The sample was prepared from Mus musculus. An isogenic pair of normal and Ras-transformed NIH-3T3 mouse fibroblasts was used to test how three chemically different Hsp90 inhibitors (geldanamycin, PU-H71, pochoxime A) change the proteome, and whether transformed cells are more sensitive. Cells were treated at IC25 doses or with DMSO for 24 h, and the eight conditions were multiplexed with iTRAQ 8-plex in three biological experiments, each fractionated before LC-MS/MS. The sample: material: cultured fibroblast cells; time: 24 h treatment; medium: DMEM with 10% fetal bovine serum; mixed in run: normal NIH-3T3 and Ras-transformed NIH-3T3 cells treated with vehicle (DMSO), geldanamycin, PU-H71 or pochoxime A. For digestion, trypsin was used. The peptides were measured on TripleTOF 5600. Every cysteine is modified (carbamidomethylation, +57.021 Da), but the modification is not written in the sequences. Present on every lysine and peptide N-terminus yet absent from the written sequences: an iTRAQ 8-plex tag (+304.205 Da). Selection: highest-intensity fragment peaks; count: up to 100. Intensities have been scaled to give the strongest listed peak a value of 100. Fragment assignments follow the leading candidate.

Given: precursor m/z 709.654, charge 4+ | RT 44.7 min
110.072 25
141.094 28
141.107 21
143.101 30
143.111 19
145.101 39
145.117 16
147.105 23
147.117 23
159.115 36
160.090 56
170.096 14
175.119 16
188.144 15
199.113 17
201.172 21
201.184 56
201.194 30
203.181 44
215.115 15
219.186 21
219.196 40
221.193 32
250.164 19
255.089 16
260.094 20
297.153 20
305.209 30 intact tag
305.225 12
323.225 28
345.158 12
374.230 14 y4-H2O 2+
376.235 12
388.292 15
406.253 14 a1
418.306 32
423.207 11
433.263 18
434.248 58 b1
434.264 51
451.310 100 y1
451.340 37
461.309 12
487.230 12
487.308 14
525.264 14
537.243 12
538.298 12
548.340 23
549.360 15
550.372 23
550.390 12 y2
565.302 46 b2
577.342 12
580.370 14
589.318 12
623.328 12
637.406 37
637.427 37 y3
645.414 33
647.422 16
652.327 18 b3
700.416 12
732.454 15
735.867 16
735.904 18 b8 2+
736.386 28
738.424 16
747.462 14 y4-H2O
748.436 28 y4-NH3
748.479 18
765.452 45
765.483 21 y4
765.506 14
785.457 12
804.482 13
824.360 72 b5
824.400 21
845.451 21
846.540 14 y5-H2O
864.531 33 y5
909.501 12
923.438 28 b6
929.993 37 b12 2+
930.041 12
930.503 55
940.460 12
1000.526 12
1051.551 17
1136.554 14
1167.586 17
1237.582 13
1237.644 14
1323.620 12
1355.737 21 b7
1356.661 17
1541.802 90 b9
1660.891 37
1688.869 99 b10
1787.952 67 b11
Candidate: EMSGDVKDAFVAIVQSVK, 99%
Mods: only the fixed ones
Formula: C105[13C]21H211N30[15N]3O37S
Calculated monoisotopic mass: 2834.5980 Da
Cleavages seen: 16 of 17
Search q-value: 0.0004
Protein: Annexin A6 (Anxa6, P14824)
Protein's organism: Mus musculus